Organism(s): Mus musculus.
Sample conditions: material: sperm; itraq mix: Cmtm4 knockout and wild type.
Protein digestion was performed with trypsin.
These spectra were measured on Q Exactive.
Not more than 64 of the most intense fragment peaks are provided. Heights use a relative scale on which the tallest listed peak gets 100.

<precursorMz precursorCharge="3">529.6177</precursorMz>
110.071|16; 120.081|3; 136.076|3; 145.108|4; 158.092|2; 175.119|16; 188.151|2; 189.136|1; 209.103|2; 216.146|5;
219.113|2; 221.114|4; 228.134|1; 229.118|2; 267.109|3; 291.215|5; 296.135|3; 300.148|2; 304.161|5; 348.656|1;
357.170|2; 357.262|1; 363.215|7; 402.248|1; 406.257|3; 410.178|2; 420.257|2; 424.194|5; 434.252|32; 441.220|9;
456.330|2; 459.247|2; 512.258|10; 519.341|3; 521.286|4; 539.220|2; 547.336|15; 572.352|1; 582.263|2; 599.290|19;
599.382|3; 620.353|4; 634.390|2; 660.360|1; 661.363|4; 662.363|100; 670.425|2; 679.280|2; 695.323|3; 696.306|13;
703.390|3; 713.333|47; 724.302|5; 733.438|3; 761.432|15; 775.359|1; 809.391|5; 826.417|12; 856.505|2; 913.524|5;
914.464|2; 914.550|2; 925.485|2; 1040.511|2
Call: [iTRAQ4plex]-AFALDVINSAHER
Estimated confidence: 99%
Elemental formula: C67[13C]3H111N20[15N]O21
Error: -1.4 ppm
Intensity explained: 86%
Backbone bonds with an ion: 12 of 12
Source protein: Inorganic pyrophosphatase 2, mitochondrial (Ppa2, Q91VM9)
Peak identities:
110.071|16 <imm(H)>; 120.081|3 <imm(F)>; 136.076|3 <?>; 145.108|4 <cleaved tag>; 158.092|2 <y1-NH3>; 175.119|16 <y1>; 188.151|2 <a1>; 189.136|1 <?>; 209.103|2 <internal-AH>; 216.146|5 <b1>;
219.113|2 <internal-FA>; 221.114|4 <y3^2>; 228.134|1 <internal-IN>; 229.118|2 <internal-LD>; 267.109|3 <internal-HE>; 291.215|5 <?>; 296.135|3 <internal-SAH>; 300.148|2 <y5^2>; 304.161|5 <y2>; 348.656|1 <y6-NH3^2>;
357.170|2 <y6^2>; 357.262|1 <?>; 363.215|7 <b2>; 402.248|1 <?>; 406.257|3 <a3>; 410.178|2 <internal-NSAH>; 420.257|2 <?>; 424.194|5 <y3-NH3>; 434.252|32 <b3>; 441.220|9 <y3>;
456.330|2 <?>; 459.247|2 <?>; 512.258|10 <y4>; 519.341|3 <a4>; 521.286|4 <?>; 539.220|2 <?>; 547.336|15 <b4>; 572.352|1 <?>; 582.263|2 <y5-NH3>; 599.290|19 <y5>;
599.382|3 <?>; 620.353|4 <?>; 634.390|2 <?>; 660.360|1 <?>; 661.363|4 <?>; 662.363|100 <b5>; 670.425|2 <?>; 679.280|2 <?>; 695.323|3 <y6-H2O>; 696.306|13 <y6-NH3>;
703.390|3 <?>; 713.333|47 <y6>; 724.302|5 <?>; 733.438|3 <a6>; 761.432|15 <b6>; 775.359|1 <?>; 809.391|5 <y7-NH3>; 826.417|12 <y7>; 856.505|2 <b7-H2O>; 913.524|5 <?>;
914.464|2 <?>; 914.550|2 <?>; 925.485|2 <y8>; 1040.511|2 <y9>